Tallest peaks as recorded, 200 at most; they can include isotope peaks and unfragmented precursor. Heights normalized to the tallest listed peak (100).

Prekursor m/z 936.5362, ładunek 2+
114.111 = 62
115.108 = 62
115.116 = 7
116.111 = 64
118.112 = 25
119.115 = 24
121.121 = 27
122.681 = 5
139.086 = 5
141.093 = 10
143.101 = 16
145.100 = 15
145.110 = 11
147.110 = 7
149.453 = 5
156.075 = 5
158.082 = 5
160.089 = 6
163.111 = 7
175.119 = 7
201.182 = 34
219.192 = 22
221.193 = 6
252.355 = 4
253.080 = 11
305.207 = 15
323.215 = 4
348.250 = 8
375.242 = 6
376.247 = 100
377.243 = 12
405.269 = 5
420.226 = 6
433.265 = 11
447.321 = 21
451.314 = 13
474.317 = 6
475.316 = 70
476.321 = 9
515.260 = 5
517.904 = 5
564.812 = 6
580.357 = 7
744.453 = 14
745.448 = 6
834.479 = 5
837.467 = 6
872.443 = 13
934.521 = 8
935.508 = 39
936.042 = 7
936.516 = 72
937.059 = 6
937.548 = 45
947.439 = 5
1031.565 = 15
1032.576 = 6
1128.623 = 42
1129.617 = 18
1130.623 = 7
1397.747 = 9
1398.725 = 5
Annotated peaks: 114.111 is reporter, 115.108 is reporter, 115.116 is reporter, 116.111 is reporter, 118.112 is reporter, 119.115 is reporter, 121.121 is reporter, 348.250 is a1, 376.247 is b1, 420.226 is int PPPQ, 447.321 is a2, 451.314 is y1, 475.316 is b2, 476.321 is b2 13C, 564.812 is y7^2, 580.357 is y2, 744.453 is b5, 837.467 is y4, 934.521 is y5, 1031.565 is y6, 1032.576 is y6 13C, 1128.623 is y7, 1129.617 is y7 13C, 1130.623 is y7 13C2, 1397.747 is y10
Rank 1: (itraq8)-AVPTAPPPQEEK(itraq8) (confidence 0.99)
Formula: C70[13C]14H138N20[15N]2O25
Calculated mass: 1871.0614 Da
Bond coverage: 8 of 11
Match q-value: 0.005
Protein match: Coatomer subunit gamma (C7M84_020386, A0A423SC55)
Position in protein: 579-590
Protein's organism: Penaeus vannamei
Residues the ladder does not order: P3-A5, Q9-E10

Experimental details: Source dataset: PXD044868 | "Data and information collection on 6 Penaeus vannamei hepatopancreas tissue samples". Sampled organism(s): Penaeus vannamei. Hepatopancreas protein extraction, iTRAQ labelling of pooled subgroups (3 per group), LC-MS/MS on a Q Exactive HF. Sample details: material: hepatopancreas; treatment: white spot syndrome virus infection; time: 12 h post infection. The digesting enzyme was trypsin. Instrument = Q Exactive HF.